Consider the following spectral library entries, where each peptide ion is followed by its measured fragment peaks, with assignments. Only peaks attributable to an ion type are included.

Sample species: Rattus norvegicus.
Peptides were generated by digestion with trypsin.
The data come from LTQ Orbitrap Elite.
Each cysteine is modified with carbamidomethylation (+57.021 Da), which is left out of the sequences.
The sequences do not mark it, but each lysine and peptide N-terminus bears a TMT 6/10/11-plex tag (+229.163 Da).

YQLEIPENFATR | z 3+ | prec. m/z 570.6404
1. 102.05 22 E immonium
2. 120.08 100 F immonium
3. 136.08 16 Y immonium
4. 175.12 18 y(1)
5. 230.17 81 whole tag
6. 417.71 15 y(7)²⁺
7. 521.29 44 b(2)
8. 608.31 30 y(5)
9. 634.38 33 b(3)
10. 650.33 47 y(11)-H2O²⁺
11. 735.43 13 a(4)
12. 737.36 17 y(6)
13. 763.42 61 b(4)
14. 834.41 58 y(7)
Confidence: 99%

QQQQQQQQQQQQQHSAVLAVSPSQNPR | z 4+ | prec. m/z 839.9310
1. 101.07 29 Q immonium
2. 255.15 12 y(2)-NH3
3. 257.12 35 internal-QQ
4. 272.17 18 y(2)
5. 349.68 27 y(6)²⁺
6. 358.23 27 b(1)
7. 385.18 17 internal-QQQ
8. 486.29 42 b(2)
9. 601.31 24 y(5)
10. 614.35 43 b(3)
11. 698.36 100 y(6)
12. 742.40 56 b(4)
13. 785.39 90 y(7)
14. 870.46 43 b(5)
15. 884.46 52 y(8)
16. 955.50 43 y(9)
17. 998.52 25 b(6)
18. 1060.01 11 b(15)²⁺
19. 1068.58 26 y(10)
20. 1087.02 19 b(16)-NH3²⁺
21. 1095.53 17 b(16)²⁺
22. 1126.58 12 b(7)
23. 1145.07 23 b(17)²⁺
24. 1167.65 10 y(11)
25. 1325.72 15 y(13)
Confidence: 99%